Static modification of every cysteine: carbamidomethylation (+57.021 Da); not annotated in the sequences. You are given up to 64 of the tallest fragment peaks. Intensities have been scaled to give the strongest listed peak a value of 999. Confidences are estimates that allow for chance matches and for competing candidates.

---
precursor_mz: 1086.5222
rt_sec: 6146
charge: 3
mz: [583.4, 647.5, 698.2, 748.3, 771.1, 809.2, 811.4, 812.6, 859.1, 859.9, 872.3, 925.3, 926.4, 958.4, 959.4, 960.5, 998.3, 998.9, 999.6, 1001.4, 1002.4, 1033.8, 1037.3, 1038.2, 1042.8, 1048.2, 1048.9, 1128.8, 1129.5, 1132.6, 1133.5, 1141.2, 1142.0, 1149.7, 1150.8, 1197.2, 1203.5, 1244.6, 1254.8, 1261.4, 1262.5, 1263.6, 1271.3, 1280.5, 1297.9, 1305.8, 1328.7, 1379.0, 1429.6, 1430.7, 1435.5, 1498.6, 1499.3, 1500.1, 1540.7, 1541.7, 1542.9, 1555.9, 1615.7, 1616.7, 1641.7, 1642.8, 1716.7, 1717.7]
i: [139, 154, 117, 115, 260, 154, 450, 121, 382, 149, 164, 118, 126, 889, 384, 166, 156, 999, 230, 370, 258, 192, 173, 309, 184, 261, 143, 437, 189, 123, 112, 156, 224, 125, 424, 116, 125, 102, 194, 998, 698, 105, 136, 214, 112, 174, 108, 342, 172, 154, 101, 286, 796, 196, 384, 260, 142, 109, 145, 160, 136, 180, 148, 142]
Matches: {"DSANLTNREPYPAWTPEN[Deamidated]ELPLTKEEIE": "50%", "DSANLTNR[Deamidated]EPYPAWTPENELPLTKEEIE": "25%", "DSANLTN[Deamidated]REPYPAWTPENELPLTKEEIE": "5%", "something else": "20%"}
Taxon: Schizosaccharomyces pombe
Explained peaks (first sequence):
m/z 647.5: y(5)
m/z 748.3: y(6)
m/z 958.4: y(8)
m/z 1642.8: y(14)
m/z 998.9: y(17)^2
m/z 1128.8: y(19)^2
m/z 1328.7: y(22)^2
m/z 1379.0: y(23)^2
m/z 1435.5: y(24)^2
m/z 872.3: b(8)
m/z 1001.4: b(9)
m/z 1261.4: b(11)
m/z 1429.6: b(13)
m/z 1615.7: b(14)
m/z 1716.7: b(15)
m/z 859.1: b(15)^2
m/z 1150.8: b(20)^2
m/z 1499.3: b(26)^2
m/z 1555.9: b(27)^2
m/z 698.2: b(7)-H2O
m/z 1244.6: b(11)-NH3
m/z 959.4: y(8) 13C
m/z 1002.4: b(9) 13C
m/z 1262.5: b(11) 13C
m/z 1430.7: b(13) 13C
m/z 1616.7: b(14) 13C
m/z 1717.7: b(15) 13C

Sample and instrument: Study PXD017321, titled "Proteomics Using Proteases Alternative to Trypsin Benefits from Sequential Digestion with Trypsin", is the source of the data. This sample is of Schizosaccharomyces pombe OY26 origin. The sample: strain: oy26; material: whole cell lysate; extract: in-gel digest with AspN. Peptides were generated by digestion with Asp-N. Note that the data were acquired on LTQ Orbitrap Elite with CID fragmentation. Fragment masses are of low resolution, good to about 0.5 m/z.